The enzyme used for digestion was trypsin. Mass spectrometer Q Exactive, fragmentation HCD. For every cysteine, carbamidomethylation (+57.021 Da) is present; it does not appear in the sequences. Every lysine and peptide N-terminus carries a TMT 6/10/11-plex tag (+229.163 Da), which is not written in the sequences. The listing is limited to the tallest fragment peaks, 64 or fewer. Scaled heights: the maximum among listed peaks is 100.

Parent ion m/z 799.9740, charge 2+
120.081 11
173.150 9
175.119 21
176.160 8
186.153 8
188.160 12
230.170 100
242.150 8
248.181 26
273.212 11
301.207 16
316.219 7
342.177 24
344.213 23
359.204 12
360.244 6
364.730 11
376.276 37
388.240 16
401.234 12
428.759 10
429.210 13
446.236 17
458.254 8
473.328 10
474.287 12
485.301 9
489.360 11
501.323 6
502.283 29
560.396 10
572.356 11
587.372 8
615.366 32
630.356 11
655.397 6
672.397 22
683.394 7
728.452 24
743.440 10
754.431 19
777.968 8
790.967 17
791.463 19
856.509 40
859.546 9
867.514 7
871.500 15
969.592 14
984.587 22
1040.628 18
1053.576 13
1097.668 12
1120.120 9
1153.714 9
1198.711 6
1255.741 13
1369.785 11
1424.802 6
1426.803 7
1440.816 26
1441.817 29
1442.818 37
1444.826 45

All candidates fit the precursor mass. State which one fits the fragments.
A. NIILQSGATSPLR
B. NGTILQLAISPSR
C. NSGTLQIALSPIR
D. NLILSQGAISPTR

B.

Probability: 99%
Assigned peaks: y1 = 175.119, y3 = 359.204, y4 = 446.236, y6 = 630.356, y7 = 743.440, y8 = 871.500, y9 = 984.587, y10 = 1097.668, y11 = 1198.711, y12 = 1255.741, b1 = 344.213, b2 = 401.234, b3 = 502.283, b4 = 615.366, b5 = 728.452, b6 = 856.509, b7 = 969.592, b8 = 1040.628, b9 = 1153.714, y3-NH3 = 342.177, y4-NH3 = 429.210, a1 = 316.219, a3 = 474.287, a4 = 587.372, precursor-H2O(2+) = 790.967, precursor-NH3(2+) = 791.463, int(LQ) = 242.150, cleaved tag = 230.170